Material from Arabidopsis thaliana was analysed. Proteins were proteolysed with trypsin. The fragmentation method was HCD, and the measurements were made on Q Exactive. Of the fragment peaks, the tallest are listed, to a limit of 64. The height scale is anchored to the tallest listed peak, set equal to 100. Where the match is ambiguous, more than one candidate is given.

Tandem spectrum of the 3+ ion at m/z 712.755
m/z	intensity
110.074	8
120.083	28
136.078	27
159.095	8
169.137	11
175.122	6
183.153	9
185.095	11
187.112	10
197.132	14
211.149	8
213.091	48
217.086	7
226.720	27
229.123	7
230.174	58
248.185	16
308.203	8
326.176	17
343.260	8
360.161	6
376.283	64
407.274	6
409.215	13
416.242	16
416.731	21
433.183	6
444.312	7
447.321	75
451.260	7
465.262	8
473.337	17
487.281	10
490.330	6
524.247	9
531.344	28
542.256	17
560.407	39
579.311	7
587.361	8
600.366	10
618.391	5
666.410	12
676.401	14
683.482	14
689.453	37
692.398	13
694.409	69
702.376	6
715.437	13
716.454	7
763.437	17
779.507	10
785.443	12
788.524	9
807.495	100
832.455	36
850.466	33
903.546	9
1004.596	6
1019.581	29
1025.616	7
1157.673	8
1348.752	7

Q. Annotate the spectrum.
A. imm(Y) at 136.078, internal LP-CO at 183.153, internal PD-CO at 185.095, internal LP at 211.149, internal PD at 213.091, internal TD at 217.086, internal DL at 229.123, tag ion at 230.174, internal LPD at 326.176, y_1 at 376.283, b_2 at 444.312, y_2 at 447.321, b_3 at 531.344, internal PDLTD at 542.256, y_3 at 560.407, a_4 at 666.410, b_4-H2O at 676.401, y_4 at 689.453, b_4 at 694.409, a_5 at 779.507, y_5 at 788.524, b_5 at 807.495, y_6 at 903.546, y_7 at 1004.596, b_7 at 1019.581, b_10 at 1348.752

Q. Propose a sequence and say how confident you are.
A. (tmt)-TLSYLPDLTDVELAK(tmt) (99%)

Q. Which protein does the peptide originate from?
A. Ribulose bisphosphate carboxylase small subunit 1B, chloroplastic (RBCS-1B, P10796), residues 69 to 83; number of other genes with the same peptide: 1.

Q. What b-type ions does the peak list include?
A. b2, b3, b4, b5, b7 and b10.

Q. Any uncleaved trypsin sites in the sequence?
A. No, none.

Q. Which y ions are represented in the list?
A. y1, y2, y3, y4, y5, y6 and y7.